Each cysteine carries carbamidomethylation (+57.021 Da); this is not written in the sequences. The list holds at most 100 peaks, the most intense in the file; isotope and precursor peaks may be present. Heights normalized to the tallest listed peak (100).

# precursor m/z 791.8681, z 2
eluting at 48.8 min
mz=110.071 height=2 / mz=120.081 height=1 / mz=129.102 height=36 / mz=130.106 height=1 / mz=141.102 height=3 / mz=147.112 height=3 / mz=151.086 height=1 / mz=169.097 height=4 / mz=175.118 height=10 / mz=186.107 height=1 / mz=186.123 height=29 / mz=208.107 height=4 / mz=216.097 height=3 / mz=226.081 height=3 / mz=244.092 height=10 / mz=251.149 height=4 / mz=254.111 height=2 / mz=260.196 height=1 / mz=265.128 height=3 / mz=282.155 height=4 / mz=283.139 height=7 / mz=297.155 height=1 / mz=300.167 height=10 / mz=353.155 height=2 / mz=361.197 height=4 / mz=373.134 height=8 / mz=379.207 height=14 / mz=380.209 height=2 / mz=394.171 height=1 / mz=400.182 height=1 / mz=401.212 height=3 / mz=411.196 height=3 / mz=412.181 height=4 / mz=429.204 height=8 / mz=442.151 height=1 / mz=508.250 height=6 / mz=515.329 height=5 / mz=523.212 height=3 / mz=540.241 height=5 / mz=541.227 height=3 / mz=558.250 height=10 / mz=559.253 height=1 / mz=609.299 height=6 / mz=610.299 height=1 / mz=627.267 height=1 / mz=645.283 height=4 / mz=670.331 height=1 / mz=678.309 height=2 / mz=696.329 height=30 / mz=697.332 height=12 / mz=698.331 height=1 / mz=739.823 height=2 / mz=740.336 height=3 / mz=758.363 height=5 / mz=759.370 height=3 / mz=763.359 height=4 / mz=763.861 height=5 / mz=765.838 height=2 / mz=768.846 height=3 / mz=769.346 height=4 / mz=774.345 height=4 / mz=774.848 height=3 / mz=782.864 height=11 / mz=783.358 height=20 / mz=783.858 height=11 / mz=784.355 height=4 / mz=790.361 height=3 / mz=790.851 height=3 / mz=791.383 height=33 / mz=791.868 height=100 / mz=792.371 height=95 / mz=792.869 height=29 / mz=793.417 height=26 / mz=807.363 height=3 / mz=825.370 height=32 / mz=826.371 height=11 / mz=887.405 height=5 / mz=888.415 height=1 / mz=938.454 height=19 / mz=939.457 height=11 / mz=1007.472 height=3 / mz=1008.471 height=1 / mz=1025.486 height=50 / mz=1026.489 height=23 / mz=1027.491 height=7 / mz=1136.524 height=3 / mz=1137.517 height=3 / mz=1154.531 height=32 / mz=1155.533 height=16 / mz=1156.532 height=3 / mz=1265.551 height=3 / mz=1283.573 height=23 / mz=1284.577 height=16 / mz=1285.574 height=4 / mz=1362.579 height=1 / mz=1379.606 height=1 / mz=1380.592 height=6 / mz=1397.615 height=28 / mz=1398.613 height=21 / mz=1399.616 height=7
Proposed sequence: GKNEESLESTEGFR, 0.99
Modified residues: none
Molecular formula: C65H103N19O27
Monoisotopic mass: 1581.7271 Da
Precursor mass error: -3.4 ppm
Intensity explained: 83%
Cleavages seen: 12 of 13
Organism: Homo sapiens
Measured neutral mass: 1581.722 Da
Order taken from the database: G12-F13
Identified fragments: 120.081 (immonium F); 169.097 (b2-NH3+); 175.118 (y1+); 186.123 (b2+); 216.097 (int NE-CO); 226.081 (int NE-H2O); 244.092 (int NE); 282.155 (b3-H2O+); 283.139 (b3-NH3+); 300.167 (b3+); 361.197 (y3-H2O+); 373.134 (int NEE); 379.207 (y3+); 380.209 (y3+ M+1); 401.212 (a4+); 411.196 (b4-H2O+); 412.181 (b4-NH3+); 429.204 (b4+); 508.250 (y4+); 540.241 (b5-H2O+); 541.227 (b5-NH3+); 558.250 (b5+); 559.253 (b5+ M+1); 609.299 (y5+); 610.299 (y5+ M+1); 627.267 (b6-H2O+); 645.283 (b6+); 696.329 (y6+); 697.332 (y6+ M+1); 698.331 (y6+ M+2); 758.363 (b7+); 759.370 (b7+ M+1); 763.359 (y13++); 763.861 (y13++ M+1); 782.864 (precursor-H2O++); 783.358 (precursor-NH3++); 783.858 (precursor-NH3++ M+1); 784.355 (precursor-NH3++ M+2); 791.868 (precursor++); 792.371 (precursor++ M+1); 792.869 (precursor++ M+2); 807.363 (y7-H2O+); 825.370 (y7+); 826.371 (y7+ M+1); 887.405 (b8+); 888.415 (b8+ M+1); 938.454 (y8+); 939.457 (y8+ M+1); 1007.472 (y9-H2O+); 1008.471 (y9-H2O+ M+1); 1025.486 (y9+); 1026.489 (y9+ M+1); 1027.491 (y9+ M+2); 1136.524 (y10-H2O+); 1137.517 (y10-H2O+ M+1); 1154.531 (y10+); 1155.533 (y10+ M+1); 1156.532 (y10+ M+2); 1265.551 (y11-H2O+); 1283.573 (y11+); 1284.577 (y11+ M+1); 1285.574 (y11+ M+2); 1379.606 (y12-H2O+); 1380.592 (y12-NH3+); 1397.615 (y12+); 1398.613 (y12+ M+1); 1399.616 (y12+ M+2)

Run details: Species of origin: Homo sapiens. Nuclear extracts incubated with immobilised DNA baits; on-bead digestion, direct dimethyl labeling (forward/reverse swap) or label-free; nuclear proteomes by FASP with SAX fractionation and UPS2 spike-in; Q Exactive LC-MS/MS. Conditions of this sample: strain: K562; treatment: none (nuclear proteome); extract: nuclear extract, FASP digest; method: label-free, SAX fractionation; fraction: SAX pH 8. Enzyme used for proteolysis: trypsin. Tandem mass spectra were obtained by HCD.